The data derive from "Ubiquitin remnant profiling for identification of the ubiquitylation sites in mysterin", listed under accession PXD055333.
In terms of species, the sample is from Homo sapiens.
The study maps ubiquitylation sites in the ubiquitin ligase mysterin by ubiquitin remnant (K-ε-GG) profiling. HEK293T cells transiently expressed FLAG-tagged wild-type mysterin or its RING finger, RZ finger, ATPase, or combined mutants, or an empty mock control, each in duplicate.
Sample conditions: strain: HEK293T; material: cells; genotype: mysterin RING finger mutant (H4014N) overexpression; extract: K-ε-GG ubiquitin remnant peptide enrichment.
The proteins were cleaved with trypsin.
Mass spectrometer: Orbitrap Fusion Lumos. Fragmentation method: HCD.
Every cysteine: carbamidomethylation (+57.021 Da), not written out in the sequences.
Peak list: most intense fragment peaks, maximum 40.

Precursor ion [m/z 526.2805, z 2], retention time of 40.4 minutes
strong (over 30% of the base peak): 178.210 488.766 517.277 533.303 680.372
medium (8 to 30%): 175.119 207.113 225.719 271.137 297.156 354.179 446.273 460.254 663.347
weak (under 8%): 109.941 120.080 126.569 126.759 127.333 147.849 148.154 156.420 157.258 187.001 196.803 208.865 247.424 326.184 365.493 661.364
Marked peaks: y6 (680.372), y5 (533.303), parent-H2O^2 (517.277), y4 (446.273), b2-H2O (354.179), y1 (175.119), y6-NH3 (663.347), Imm-F (120.080)
Peptide call: EK(gg)FSSALR
Confidence: firm
Not ruled out: none
Calculated mass: 1050.5458 Da
Explained intensity: 54%
Backbone bonds with an ion: 4 of 7
Protein match: General transcription factor 3C polypeptide 1 (GTF3C1, Q12789)
Protein positions: 1376-1383
Species: Homo sapiens
Precursor neutral mass: 1050.546 Da
Residues whose order the peaks leave open: E1-K2, S5-L7